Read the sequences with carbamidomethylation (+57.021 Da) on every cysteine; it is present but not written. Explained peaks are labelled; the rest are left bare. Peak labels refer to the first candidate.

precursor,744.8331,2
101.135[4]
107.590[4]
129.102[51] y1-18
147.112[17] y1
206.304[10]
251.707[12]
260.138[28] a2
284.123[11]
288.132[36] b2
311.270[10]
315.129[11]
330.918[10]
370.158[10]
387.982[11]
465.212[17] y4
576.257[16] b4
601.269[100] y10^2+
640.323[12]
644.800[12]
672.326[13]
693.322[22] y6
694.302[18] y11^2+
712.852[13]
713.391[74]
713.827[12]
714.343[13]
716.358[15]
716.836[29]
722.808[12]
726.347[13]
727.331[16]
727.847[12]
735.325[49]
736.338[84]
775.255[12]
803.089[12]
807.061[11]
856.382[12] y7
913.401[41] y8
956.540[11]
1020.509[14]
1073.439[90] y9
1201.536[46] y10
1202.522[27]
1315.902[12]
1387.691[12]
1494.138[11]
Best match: TWKCGYVECSAK
Probability: 99%
PTMs: only the fixed ones | Formula: C64H97N17O20S2 | Calculated mass: 1487.6537 Da | Explained intensity: 46% | Backbone bonds with an ion: 8 of 11 | Precursor neutral mass: 1487.652 Da | Order not shown by the fragments: V7-E8, C9-A11

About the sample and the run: The sample: run type: standard. The spectra were recorded with HCD fragmentation. No biological sample was used; the peptides were synthesised.